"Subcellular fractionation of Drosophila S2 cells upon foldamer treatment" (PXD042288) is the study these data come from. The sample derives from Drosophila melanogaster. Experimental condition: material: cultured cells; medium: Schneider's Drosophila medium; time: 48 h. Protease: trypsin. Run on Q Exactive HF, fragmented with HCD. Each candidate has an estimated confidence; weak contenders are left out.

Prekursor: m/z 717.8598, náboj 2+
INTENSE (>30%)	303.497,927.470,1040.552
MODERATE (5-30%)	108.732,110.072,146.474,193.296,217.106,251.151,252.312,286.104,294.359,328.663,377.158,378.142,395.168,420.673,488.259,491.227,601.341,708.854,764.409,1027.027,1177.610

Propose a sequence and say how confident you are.
QEHIYYIAGANR (99%)

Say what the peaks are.
- immonium H, 110.072
- int. HI, 251.151
- b_3-H2O, 377.158
- b_3-NH3, 378.142
- b_3, 395.168
- y_5, 488.259
- b_4-NH3, 491.227
- y_6, 601.341
- p-H2O++, 708.854
- y_7, 764.409
- y_8, 927.470
- y_9, 1040.552
- y_10, 1177.610

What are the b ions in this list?
b3.

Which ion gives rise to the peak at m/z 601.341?
m/z 601.341 represents y_6, namely the last 6 residues (IAGANR), charge 1+.

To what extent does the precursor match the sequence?
Theory gives m/z 717.8599; the error is then -0.1 ppm.

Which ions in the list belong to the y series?
y5, y6, y7, y8, y9 and y10.